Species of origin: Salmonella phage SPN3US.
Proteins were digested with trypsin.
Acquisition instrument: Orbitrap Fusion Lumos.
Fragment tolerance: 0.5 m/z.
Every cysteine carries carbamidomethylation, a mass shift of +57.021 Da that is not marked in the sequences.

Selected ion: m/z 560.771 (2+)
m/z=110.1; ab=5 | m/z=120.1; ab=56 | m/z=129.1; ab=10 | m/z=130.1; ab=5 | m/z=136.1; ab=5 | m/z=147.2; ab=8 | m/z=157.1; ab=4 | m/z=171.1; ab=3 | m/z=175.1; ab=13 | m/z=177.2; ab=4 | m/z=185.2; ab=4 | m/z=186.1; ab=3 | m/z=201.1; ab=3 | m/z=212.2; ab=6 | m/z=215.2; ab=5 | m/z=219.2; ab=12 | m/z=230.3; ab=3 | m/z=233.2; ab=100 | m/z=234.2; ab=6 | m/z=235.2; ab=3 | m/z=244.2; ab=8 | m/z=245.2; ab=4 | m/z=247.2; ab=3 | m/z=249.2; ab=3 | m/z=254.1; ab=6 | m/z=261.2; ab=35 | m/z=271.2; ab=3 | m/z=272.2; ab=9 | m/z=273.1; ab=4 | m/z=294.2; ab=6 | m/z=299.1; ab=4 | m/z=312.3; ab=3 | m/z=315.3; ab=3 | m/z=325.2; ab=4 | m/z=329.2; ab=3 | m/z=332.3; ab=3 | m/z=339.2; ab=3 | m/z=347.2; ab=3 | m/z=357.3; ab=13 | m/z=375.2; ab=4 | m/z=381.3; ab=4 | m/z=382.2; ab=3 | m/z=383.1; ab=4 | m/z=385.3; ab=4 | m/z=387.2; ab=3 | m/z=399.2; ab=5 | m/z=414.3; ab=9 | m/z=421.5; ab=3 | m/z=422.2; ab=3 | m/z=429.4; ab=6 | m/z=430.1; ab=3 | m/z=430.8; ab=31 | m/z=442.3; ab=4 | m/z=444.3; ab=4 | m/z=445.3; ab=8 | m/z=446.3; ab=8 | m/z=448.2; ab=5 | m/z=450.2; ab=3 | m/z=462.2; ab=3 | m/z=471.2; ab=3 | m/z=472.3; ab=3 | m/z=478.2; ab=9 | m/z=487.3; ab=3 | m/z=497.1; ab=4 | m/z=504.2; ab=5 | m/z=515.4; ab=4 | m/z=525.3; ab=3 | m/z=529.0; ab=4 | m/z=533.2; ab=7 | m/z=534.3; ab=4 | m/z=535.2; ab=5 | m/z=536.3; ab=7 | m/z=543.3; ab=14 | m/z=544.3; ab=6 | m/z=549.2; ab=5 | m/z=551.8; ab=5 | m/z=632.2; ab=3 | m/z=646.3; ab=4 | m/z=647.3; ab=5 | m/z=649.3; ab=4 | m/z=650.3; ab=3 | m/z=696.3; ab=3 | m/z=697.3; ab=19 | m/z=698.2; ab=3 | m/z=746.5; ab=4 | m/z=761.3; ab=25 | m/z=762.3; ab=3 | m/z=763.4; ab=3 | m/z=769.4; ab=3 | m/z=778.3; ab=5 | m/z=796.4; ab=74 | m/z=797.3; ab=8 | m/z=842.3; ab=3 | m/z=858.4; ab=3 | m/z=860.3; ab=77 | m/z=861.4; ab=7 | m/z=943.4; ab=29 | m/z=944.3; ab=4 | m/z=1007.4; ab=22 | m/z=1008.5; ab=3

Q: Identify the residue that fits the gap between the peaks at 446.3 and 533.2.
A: A difference of 86.9 is observed; it matches serine (S), residue mass 87.0.

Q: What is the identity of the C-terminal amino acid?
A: It is lysine (K).

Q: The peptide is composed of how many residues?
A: Residues: 10.

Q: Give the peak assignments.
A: {"147.2": "y1 +K", "860.3": "y8", "430.8": "y8(2+)", "1007.4": "y9 +M[Oxidation]", "261.2": "b2 +[Acetyl]-AM[Oxidation]", "446.3": "b4 +NA", "533.2": "b5 +S", "632.2": "b6 +V", "129.1": "y1-H2O", "233.2": "a2", "347.2": "a3", "357.3": "y3-H2O or b3-H2O", "1008.5": "y9 13C"}

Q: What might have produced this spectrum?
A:
- [Acetyl]-AM[Oxidation]NASVNDLK (85%)
- another sequence or form (15%)

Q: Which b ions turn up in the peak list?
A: b2, b4, b5 and b6.

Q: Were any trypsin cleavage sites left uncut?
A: No missed sites.